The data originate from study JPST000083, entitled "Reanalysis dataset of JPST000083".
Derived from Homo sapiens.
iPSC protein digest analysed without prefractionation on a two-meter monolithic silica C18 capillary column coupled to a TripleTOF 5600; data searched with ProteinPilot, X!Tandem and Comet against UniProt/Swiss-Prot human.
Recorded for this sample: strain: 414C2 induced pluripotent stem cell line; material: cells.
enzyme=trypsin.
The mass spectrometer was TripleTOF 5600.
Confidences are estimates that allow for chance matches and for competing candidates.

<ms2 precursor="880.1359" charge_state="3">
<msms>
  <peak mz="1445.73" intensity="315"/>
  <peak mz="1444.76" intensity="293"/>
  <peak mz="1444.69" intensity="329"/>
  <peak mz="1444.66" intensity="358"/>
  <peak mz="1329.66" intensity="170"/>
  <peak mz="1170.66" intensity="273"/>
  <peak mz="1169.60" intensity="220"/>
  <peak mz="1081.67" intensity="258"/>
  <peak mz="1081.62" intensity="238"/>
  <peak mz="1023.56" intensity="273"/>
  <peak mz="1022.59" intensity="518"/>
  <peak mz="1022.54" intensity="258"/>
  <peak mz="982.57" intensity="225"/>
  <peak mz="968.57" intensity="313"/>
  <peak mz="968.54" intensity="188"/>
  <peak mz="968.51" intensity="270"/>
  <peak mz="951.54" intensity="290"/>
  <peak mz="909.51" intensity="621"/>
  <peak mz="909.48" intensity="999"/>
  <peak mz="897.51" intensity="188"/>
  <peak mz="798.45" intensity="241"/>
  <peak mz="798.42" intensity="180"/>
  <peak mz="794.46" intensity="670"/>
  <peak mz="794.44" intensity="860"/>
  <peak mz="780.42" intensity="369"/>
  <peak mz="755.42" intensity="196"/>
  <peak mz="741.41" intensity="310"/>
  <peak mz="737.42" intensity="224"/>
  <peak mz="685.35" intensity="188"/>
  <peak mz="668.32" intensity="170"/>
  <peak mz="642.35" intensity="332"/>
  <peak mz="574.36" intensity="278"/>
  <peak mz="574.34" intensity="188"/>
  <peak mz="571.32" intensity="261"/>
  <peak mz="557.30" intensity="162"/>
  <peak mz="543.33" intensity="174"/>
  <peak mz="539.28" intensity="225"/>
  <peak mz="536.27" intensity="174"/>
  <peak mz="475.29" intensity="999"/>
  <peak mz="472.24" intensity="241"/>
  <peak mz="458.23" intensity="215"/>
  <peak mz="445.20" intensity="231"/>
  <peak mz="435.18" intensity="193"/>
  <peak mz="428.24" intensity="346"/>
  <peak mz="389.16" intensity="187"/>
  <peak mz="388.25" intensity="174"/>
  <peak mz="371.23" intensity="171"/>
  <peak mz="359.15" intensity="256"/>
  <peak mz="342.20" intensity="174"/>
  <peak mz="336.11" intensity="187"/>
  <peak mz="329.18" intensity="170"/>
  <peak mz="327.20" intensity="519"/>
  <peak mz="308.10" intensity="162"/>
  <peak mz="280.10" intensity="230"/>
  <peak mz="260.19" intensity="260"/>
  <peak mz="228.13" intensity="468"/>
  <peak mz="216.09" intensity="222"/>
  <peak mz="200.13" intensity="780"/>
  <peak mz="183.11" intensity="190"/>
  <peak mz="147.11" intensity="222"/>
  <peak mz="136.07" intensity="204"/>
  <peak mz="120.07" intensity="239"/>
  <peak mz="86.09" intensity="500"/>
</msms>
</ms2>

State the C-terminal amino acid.
Lysine [K].

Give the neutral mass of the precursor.
Applying (m/z − 1.00728) × 3 yields 2637.386 Da.

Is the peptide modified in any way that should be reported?
Yes. To be listed: carbamidomethylation on C13.

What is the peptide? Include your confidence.
NIVTEQLVALIDC[Carbamidomethyl]FLDGYVSQLK [near certain, 99%]

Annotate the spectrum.
327.20 b3
371.23 y3-NH3
388.25 y3
458.23 int VTEQ
475.29 y4
539.28 b5-H2O
557.30 b5
574.36 y5
668.32 b6-NH3
685.35 b6
737.42 y6
780.42 b7-H2O
794.44 y7
798.45 b7
897.51 b8
909.48 y8
968.51 y17-H2O^2
968.54 b9
1022.54 y9
1081.62 b10
1329.66 y11
1444.69 y12

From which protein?
Nuclear pore complex protein Nup133 (NUP133, Q8WUM0), residues 799 to 821.